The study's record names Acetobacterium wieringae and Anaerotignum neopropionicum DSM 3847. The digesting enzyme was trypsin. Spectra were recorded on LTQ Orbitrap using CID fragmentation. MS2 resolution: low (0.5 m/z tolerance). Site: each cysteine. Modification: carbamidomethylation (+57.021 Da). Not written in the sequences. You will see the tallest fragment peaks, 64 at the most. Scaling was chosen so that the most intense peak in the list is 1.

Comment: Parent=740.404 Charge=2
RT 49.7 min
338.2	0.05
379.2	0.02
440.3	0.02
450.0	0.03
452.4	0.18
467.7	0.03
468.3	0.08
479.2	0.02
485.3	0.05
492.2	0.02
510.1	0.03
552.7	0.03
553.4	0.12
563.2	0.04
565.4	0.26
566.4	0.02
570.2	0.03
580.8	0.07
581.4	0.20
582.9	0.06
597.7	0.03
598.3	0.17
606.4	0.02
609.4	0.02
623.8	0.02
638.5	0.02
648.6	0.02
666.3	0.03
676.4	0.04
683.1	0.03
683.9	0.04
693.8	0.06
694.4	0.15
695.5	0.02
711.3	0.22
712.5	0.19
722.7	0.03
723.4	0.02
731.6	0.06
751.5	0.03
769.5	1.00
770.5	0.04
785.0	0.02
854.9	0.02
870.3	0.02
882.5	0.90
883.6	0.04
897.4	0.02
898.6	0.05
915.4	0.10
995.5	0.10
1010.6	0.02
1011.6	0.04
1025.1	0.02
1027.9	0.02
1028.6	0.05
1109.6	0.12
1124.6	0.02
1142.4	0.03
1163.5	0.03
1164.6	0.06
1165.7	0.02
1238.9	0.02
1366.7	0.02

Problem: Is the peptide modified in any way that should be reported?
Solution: No modification to report.

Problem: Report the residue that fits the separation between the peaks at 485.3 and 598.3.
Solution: Observed difference: 113.0. Matching residue: leucine or isoleucine (L/I). Residue mass: 113.1.

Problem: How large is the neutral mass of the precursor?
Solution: 1478.793 Da; that is (m/z − 1.00728) times 2.

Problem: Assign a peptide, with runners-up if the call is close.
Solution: IGAENIIGFLNYR
Confidence in the match: very high, 99%

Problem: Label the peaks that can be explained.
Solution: 338.2 (y2), 452.4 (y3), 468.3 (b5-NH3), 485.3 (b5), 565.4 (y4), 566.4 (y4+i), 581.4 (b6-NH3), 598.3 (b6), 683.9 (y12²⁺), 694.4 (y5-H2O or b7-NH3), 711.3 (b7), 731.6 (precursor-H2O²⁺), 769.5 (y6), 770.5 (y6+i), 882.5 (y7), 883.6 (y7+i), 897.4 (b9-H2O), 898.6 (b9-NH3), 915.4 (b9), 995.5 (y8), 1010.6 (b10-H2O), 1011.6 (b10-NH3), 1028.6 (b10), 1109.6 (y9), 1366.7 (y12)

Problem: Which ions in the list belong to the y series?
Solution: y2, y3, y4, y6, y7, y8, y9 and y12.

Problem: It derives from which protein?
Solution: AAA family ATPase (FXB42_03320, A0A5D0WV11, Acetobacterium wieringae), residues 210 to 222 (not unique: other genes encoding it, 1).

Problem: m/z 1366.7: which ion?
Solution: The peak at m/z 1366.7 is the ion y12, which here means the last 12 residues (GAENIIGFLNYR), charge 1+.